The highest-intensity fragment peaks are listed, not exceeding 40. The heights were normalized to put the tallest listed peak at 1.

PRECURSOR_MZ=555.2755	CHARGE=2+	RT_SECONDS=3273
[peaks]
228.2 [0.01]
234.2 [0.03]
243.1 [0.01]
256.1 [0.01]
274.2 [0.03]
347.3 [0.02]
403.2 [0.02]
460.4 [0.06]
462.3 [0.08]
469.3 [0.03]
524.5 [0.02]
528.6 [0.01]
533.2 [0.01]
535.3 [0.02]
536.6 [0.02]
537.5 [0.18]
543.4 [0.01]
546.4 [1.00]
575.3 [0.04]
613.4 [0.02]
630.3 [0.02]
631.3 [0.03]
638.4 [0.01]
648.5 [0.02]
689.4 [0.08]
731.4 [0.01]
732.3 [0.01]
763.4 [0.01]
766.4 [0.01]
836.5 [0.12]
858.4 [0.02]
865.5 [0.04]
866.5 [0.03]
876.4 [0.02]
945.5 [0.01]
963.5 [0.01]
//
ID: DGTFNIDLSK
Chance of being right: 99%
Modified residues: none
Explained intensity: 74%
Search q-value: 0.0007
Species: Bacteroides thetaiotaomicron
Precursor neutral mass: 1108.536 Da
Assignments: 546.4 -> p-18^2; 836.5 -> y7; 462.3 -> y4; 689.4 -> y6; 460.4 -> y8-18^2; 575.3 -> y5; 469.3 -> y8^2; 631.3 -> b6-17; 234.2 -> y2; 274.2 -> b3; 630.3 -> b6-18; 535.3 -> b5; 963.5 -> b9

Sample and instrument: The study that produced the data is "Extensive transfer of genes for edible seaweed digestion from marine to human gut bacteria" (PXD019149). The biological material was derived from Bacteroides thetaiotaomicron. Sample conditions: strain: 3731. Proteins were digested with trypsin. These are CID spectra acquired on LTQ Orbitrap Classic. MS2 resolution: low (0.5 m/z tolerance).